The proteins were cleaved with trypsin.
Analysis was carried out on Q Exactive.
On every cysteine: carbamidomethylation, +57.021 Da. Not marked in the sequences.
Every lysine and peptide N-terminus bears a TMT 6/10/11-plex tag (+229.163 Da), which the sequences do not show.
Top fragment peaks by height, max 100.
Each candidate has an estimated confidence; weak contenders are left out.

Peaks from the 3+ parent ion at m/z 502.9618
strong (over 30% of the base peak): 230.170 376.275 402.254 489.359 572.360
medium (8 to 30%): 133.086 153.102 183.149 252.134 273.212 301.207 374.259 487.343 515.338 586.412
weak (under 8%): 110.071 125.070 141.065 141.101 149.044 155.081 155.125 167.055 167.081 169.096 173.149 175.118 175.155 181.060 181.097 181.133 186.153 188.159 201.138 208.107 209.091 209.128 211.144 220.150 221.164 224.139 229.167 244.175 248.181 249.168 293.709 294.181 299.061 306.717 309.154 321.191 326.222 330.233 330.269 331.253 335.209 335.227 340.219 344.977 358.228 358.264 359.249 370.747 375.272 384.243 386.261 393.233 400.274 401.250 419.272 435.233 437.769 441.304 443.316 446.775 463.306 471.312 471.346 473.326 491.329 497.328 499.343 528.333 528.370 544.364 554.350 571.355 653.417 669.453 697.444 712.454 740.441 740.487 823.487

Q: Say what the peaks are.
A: internal PA-28 (141.101); internal GP (155.081); internal PA (169.096); internal PL-28 (183.149); internal PL (211.144); cleaved tag (230.170); a1 (273.212); y3^2 (293.709); b1 (301.207); y4-98^2 (335.227); y1-18 (358.264); y1-17 (359.249); y5-98^2 (370.747); a2 (374.259); y1 (376.275); b2-18 (384.243); b2 (402.254); y6-98^2 (419.272); y2-18 (471.346); a3 (487.343); y2 (489.359); b3-18 (497.328); b3 (515.338); a4 (544.364); b4-18 (554.350); b4 (572.360); y3 (586.412); y4-98 (669.453); y5-98 (740.487); b7-98 (823.487)

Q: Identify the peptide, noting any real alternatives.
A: ATLGPAT[Phospho]PLK
Match confidence: 99%